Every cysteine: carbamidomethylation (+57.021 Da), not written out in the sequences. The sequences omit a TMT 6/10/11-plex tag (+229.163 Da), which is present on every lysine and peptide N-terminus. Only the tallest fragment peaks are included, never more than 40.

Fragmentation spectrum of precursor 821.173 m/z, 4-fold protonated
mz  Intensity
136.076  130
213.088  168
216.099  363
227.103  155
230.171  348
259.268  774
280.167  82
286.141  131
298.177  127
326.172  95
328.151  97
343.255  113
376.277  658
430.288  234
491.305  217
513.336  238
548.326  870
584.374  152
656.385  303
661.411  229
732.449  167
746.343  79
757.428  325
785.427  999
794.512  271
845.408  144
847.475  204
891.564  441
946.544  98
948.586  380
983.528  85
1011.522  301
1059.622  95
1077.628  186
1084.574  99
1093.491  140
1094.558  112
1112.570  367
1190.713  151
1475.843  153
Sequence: LSPEEPETPGLTM(+15.99)TETYTLVDALGDK
P(correct): 98%
Lower-ranked matches: n/a
Modifications: oxidation on M13
Chemical formula: C138[13C]8H235N29[15N]2O51S
Matched intensity: 62%
Bonds covered: 14 of 25
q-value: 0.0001
Source protein: Probable NADH-dependent flavin oxidoreductase YqiG (yqiG, P54524)
Species: Bacillus subtilis
Observed mass: 3280.663 Da
Peak assignments: 136.08 imm Y, 227.10 internal PE, 230.17 cleaved tag, 286.14 internal VDA, 328.15 internal PET, 343.26 b1, 376.28 y1, 430.29 b2, 491.31 y2, 548.33 y3, 656.39 b4, 661.41 y4, 732.45 y5, 757.43 a5, 785.43 b5, 847.48 y6, 946.54 y7, 983.53 a7, 1011.52 b7, 1059.62 y8, 1084.57 a8, 1094.56 b8-H2O, 1112.57 b8

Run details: Material from Bacillus subtilis PY79 was analysed. Sample details: strain: PY79; material: mature spores; extract: high pH reversed-phase peptide fraction; fraction: 3. Proteins were subjected to digestion with trypsin. Tandem mass spectra were obtained on Orbitrap Fusion.